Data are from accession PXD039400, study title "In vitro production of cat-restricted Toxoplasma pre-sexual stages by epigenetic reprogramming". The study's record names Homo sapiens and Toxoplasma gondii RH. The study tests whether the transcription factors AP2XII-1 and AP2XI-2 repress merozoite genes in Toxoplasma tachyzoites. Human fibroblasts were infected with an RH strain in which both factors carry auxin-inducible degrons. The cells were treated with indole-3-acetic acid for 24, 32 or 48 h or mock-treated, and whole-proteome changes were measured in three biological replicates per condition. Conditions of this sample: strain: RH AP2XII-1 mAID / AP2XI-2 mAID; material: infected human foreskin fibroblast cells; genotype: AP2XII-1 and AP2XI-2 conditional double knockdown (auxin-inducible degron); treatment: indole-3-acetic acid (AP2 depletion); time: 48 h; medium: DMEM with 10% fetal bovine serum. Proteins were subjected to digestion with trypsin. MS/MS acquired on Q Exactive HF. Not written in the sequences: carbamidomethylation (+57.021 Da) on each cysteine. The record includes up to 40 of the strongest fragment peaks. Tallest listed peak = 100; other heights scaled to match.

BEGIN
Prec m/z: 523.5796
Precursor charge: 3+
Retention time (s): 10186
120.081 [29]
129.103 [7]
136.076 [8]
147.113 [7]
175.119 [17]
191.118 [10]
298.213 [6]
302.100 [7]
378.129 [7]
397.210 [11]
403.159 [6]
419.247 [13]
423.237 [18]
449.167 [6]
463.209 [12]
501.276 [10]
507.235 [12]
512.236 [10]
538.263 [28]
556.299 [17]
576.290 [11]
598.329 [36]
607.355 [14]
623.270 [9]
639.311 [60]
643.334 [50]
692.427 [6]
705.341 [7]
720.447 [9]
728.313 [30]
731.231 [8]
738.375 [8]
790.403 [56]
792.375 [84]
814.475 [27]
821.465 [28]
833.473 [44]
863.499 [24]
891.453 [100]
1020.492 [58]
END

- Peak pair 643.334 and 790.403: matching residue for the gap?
  Between the peaks lies a gap of 147.069, matching phenylalanine (F), for which the residue mass is 147.068.

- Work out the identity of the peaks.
  175.12 y1 | 419.25 y3 | 556.30 y4 | 643.33 y5 | 790.40 y6 | 891.45 y7 | 1020.49 y8 | 403.16 b4-NH3 | 120.08 imm F

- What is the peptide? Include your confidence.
  NSFAEETFSHLMR, 0.99

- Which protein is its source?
  Uncharacterized protein (TGVEG_221870, V5B2M2, Toxoplasma gondii), residues 964 to 976; the same sequence is also encoded elsewhere (other genes: 1).

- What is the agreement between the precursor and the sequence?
  From the calculated m/z, 523.5769, an error of +5.1 ppm follows.